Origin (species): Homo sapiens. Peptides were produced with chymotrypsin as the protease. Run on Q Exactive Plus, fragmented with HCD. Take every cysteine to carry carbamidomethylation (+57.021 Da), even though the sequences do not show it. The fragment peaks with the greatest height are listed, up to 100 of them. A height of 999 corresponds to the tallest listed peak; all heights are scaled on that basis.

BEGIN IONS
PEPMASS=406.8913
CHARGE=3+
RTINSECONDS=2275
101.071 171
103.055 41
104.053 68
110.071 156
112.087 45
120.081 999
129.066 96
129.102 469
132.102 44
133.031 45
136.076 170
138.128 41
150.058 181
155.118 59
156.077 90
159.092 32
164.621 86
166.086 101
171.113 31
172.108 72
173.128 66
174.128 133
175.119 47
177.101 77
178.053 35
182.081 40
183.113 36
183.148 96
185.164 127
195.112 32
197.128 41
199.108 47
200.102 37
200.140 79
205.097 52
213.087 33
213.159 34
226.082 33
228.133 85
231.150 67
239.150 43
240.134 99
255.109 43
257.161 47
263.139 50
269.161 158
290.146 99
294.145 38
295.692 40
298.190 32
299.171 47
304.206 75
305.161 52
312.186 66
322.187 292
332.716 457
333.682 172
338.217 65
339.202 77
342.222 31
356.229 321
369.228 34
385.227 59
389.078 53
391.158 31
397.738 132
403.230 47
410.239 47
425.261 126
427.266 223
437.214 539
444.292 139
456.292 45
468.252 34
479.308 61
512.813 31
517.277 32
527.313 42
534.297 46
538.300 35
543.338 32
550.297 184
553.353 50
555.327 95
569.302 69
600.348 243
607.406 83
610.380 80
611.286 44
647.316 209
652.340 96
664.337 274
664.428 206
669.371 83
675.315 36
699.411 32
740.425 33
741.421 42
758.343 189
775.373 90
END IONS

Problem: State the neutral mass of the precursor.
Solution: Evaluating 3 × (m/z − 1.00728) gives 1217.652 Da.

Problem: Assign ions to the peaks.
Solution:
m/z 166.09: y1+ +F
m/z 322.19: y2+ +R
m/z 437.21: y3+ +D
m/z 550.30: y4+ +L
m/z 664.34: y5+ +N
m/z 257.16: b2+ +KQ
m/z 356.23: b3+ +V
m/z 427.27: b4+ +A
m/z 555.33: b5+ +Q
m/z 669.37: b6+ +N
m/z 305.16: y2-NH3+
m/z 647.32: y5-NH3+
m/z 775.37: y6-NH3+
m/z 239.15: b2-H2O+
m/z 240.13: b2-NH3+
m/z 120.08: b2-H2O++
m/z 338.22: b3-H2O+
m/z 339.20: b3-NH3+
m/z 410.24: b4-NH3+
m/z 538.30: b5-NH3+
m/z 269.16: b5-H2O++
m/z 652.34: b6-NH3+
m/z 299.17: internal QVA
m/z 101.07: immonium Q
m/z 112.09: immonium R-NH3

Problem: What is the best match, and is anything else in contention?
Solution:
1) KQVAQNLDRF (99%)

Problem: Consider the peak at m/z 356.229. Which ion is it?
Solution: The ion at m/z 356.229 is b3+, corresponding to the first 3 residues (KQV), charge 1+.

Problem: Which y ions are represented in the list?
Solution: y1, y2, y3, y4 and y5.

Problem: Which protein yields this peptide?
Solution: Delta-1-pyrroline-5-carboxylate dehydrogenase, mitochondrial (ALDH4A1, P30038), residues 296 to 305.

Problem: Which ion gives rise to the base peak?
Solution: The signal at m/z 120.081 corresponds to b2-H2O++, namely the first 2 residues (KQ), charge 2+ after loss of water.